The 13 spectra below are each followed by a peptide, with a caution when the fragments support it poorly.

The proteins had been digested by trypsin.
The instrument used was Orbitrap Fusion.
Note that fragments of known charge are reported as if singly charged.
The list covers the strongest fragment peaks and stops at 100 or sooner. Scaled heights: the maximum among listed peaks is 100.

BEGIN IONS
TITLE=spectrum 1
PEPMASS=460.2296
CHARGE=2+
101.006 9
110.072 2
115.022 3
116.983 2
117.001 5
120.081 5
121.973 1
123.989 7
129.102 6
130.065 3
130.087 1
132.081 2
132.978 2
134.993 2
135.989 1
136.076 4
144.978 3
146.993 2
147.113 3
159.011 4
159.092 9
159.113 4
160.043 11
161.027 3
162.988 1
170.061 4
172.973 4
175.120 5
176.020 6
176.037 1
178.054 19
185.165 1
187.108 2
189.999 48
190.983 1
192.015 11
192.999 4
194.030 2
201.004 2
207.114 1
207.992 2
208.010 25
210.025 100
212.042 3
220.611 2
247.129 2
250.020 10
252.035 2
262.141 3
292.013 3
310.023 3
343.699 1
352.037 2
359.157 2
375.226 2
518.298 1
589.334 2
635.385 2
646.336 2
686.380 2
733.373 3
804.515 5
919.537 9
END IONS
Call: WSAEAIDK (0.90)
PTMs: none
Neutral mass: 918.445 Da
Annotation: 129.102 = y1-H2O; 130.087 = y1-NH3; 147.113 = y1; 159.092 = W immonium; 262.141 = y2; 375.226 = y3; 646.336 = y6; 733.373 = y7

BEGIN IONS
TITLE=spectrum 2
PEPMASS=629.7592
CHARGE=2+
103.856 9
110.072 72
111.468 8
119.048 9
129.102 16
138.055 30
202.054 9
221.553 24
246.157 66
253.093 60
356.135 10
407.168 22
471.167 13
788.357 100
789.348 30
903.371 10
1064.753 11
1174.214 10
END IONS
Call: AM[Oxidation]HDPSQDDAR (0.90)
PTMs: oxidation on M2
Neutral mass: 1257.504 Da
Annotation: 110.072 = H immonium; 246.157 = y2; 253.093 = int HD; 356.135 = b3; 407.168 = b4-CH4SO; 471.167 = b4; 788.357 = y7; 903.371 = y8

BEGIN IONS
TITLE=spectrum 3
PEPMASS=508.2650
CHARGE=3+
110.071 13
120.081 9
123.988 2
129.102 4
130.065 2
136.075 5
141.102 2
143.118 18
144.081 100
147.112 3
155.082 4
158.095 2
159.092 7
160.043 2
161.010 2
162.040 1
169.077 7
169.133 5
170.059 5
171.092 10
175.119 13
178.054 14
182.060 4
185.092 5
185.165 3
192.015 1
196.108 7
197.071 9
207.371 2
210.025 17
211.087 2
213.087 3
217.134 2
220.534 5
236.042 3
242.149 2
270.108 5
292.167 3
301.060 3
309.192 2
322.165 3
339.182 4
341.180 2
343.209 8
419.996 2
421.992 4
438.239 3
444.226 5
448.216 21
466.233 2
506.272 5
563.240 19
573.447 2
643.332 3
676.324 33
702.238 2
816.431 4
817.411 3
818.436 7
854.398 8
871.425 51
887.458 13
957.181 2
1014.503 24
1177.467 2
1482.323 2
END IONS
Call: GIPDGPVPFHYPAR (0.90)
PTMs: none
Neutral mass: 1521.773 Da
Annotation: 110.071 = H immonium; 120.081 = F immonium; 136.075 = Y immonium; 143.118 = a2; 158.095 = y1-NH3; 175.119 = y1; 322.165 = y5++; 343.209 = y3; 444.226 = y7++; 506.272 = y4; 643.332 = y5; 887.458 = y7

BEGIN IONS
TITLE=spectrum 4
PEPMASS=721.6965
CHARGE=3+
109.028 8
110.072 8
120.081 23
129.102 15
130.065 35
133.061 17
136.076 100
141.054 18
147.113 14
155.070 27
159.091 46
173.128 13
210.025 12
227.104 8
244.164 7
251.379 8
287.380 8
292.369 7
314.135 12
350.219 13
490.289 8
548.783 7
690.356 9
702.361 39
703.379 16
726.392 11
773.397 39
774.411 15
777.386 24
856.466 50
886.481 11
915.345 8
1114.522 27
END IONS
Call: VLHVYNWSDYIAPDTLEK (0.90)
PTMs: none
Neutral mass: 2162.068 Da
Annotation: 110.072 = H immonium; 129.102 = y1-H2O; 130.065 = y2-NH3++; 136.076 = Y immonium; 147.113 = y1; 159.091 = W immonium; 314.135 = int PDT; 350.219 = b3; 490.289 = y4; 702.361 = y6; 726.392 = b6; 773.397 = y7; 886.481 = y8; 1114.522 = b9

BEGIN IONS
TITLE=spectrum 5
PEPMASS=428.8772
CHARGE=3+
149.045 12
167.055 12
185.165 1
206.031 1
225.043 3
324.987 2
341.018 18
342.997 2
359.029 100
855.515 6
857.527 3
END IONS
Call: VLSEQESAEHR (0.60)
Neutral mass: 1283.610 Da
Annotation: 185.165 = a2

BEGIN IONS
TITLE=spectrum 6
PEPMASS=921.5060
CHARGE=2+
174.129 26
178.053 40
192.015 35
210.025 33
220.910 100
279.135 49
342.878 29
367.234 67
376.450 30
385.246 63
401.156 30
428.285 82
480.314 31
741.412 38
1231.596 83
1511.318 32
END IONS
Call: LGITLISMTGNPESPLAK (0.60)
Neutral mass: 1840.997 Da
Annotation: 367.234 = b4-H2O; 385.246 = b4; 428.285 = y4; 480.314 = b5-H2O; 741.412 = y7; 1231.596 = y12

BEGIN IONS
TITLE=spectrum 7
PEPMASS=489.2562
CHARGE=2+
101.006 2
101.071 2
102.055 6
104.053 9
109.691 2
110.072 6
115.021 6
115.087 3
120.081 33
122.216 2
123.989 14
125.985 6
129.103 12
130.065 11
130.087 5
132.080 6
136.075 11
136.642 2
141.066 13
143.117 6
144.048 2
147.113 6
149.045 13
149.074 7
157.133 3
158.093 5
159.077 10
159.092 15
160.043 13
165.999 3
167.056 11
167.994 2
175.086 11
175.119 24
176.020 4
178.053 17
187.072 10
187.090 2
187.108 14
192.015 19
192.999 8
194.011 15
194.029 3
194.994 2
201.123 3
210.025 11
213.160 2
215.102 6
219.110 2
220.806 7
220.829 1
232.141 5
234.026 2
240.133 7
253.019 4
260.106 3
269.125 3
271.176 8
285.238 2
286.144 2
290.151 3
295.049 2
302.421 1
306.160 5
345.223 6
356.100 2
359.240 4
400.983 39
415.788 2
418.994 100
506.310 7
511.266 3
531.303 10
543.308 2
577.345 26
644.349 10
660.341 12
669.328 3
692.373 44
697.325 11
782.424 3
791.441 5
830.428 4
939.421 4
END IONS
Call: ADVDAFALR (0.99)
PTMs: none
Neutral mass: 976.498 Da
Annotation: 120.081 = F immonium; 158.093 = y1-NH3; 159.077 = a2; 175.119 = y1; 187.072 = b2; 271.176 = y2-NH3; 290.151 = int AFA; 359.240 = y3; 506.310 = y4; 577.345 = y5; 692.373 = y6; 791.441 = y7

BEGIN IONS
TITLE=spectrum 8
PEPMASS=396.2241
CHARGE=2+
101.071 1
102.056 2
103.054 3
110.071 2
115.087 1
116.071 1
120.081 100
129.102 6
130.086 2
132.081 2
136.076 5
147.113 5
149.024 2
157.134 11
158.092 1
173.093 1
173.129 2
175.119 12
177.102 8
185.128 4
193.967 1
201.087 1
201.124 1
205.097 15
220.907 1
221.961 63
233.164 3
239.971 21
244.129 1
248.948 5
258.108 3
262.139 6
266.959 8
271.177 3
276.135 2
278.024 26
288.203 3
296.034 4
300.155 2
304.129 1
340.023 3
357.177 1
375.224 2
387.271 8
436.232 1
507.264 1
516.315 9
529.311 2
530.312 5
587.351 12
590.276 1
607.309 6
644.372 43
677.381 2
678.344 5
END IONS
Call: FGAEVIR (0.98)
PTMs: none
Neutral mass: 790.434 Da
Annotation: 102.056 = E immonium; 120.081 = F immonium; 158.092 = y1-NH3; 173.093 = int AE-CO; 175.119 = y1; 177.102 = a2; 201.087 = int AE; 205.097 = b2; 258.108 = int GAE; 271.177 = y2-NH3; 276.135 = b3; 288.203 = y2; 300.155 = int AEV; 357.177 = int GAEV; 387.271 = y3; 516.315 = y4; 587.351 = y5; 644.372 = y6

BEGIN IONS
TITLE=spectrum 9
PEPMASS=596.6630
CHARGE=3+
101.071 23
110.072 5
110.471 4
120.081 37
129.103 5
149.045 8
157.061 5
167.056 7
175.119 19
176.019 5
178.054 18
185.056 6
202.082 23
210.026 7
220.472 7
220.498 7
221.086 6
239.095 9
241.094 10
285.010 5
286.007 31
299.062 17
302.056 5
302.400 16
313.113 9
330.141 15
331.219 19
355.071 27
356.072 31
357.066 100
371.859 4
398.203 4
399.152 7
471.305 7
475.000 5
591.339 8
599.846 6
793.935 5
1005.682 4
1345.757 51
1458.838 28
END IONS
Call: SNQLFQEGLVLLDRR (0.99)
PTMs: none
Neutral mass: 1786.967 Da
Annotation: 101.071 = Q immonium; 120.081 = F immonium; 175.119 = y1; 185.056 = b2-NH3; 202.082 = b2; 313.113 = b3-NH3; 330.141 = b3; 331.219 = y2; 471.305 = y8++; 591.339 = y10-NH3++; 599.846 = y10++; 1345.757 = y11; 1458.838 = y12

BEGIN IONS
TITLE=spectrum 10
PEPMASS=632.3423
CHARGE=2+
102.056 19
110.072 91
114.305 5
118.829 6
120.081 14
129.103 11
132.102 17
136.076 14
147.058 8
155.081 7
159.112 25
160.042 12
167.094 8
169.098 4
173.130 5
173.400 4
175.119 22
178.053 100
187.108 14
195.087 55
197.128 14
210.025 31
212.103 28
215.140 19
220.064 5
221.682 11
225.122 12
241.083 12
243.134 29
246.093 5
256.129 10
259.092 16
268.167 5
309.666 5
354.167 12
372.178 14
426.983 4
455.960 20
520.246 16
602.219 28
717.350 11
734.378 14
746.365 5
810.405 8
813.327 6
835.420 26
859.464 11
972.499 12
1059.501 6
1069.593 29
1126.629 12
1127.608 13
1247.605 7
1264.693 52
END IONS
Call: HGPLLNSALGER (0.90)
PTMs: none
Neutral mass: 1262.670 Da
Annotation: 102.056 = E immonium; 110.072 = H immonium; 167.094 = a2; 175.119 = y1; 195.087 = b2; 268.167 = int GPL; 746.365 = y7; 859.464 = y8; 1069.593 = y10; 1126.629 = y11

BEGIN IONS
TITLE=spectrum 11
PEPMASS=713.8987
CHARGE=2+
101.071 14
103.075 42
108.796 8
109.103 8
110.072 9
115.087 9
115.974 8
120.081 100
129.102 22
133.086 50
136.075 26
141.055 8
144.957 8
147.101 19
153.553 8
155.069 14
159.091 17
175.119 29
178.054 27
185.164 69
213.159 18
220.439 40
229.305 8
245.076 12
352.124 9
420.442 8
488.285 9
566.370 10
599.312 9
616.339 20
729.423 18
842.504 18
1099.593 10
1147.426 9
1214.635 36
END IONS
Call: LVDEQLLQELAR (0.99)
PTMs: none
Neutral mass: 1425.783 Da
Annotation: 101.071 = Q immonium; 175.119 = y1; 185.164 = a2; 213.159 = b2; 488.285 = y4; 599.312 = y5-NH3; 616.339 = y5; 729.423 = y6; 842.504 = y7; 1099.593 = y9; 1214.635 = y10

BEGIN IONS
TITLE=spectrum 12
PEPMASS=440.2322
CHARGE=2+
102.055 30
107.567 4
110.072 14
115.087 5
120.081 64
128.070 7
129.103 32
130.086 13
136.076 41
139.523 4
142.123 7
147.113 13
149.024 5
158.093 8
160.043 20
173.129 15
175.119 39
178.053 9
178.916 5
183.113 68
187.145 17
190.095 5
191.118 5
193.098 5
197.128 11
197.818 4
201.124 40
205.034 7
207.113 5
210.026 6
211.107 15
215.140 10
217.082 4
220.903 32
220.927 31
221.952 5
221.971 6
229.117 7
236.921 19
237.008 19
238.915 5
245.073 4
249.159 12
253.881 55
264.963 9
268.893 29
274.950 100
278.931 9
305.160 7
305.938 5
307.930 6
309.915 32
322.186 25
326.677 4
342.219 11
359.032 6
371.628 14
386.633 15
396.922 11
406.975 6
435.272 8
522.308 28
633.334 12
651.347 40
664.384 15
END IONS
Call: EVESLFR (0.99)
PTMs: none
Neutral mass: 878.450 Da
Annotation: 102.055 = a1; 120.081 = F immonium; 158.093 = y1-NH3; 175.119 = y1; 201.124 = a2; 211.107 = b2-H2O; 229.117 = b2; 305.160 = y2-NH3; 322.186 = y2; 435.272 = y3; 522.308 = y4; 633.334 = y5-H2O; 651.347 = y5

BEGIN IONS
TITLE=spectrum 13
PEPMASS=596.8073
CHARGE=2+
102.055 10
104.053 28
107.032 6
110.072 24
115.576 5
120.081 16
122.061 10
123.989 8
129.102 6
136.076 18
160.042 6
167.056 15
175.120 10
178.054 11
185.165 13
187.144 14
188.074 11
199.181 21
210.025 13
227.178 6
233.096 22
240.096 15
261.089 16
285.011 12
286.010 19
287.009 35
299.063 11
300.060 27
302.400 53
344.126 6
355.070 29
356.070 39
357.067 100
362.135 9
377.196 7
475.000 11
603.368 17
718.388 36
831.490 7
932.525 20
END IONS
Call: METLDLLAMR (0.99)
PTMs: none
Neutral mass: 1191.600 Da
Annotation: 102.055 = E immonium; 104.053 = M immonium; 175.120 = y1; 233.096 = a2; 261.089 = b2; 344.126 = b3-H2O; 362.135 = b3; 377.196 = y3; 603.368 = y5; 718.388 = y6; 831.490 = y7; 932.525 = y8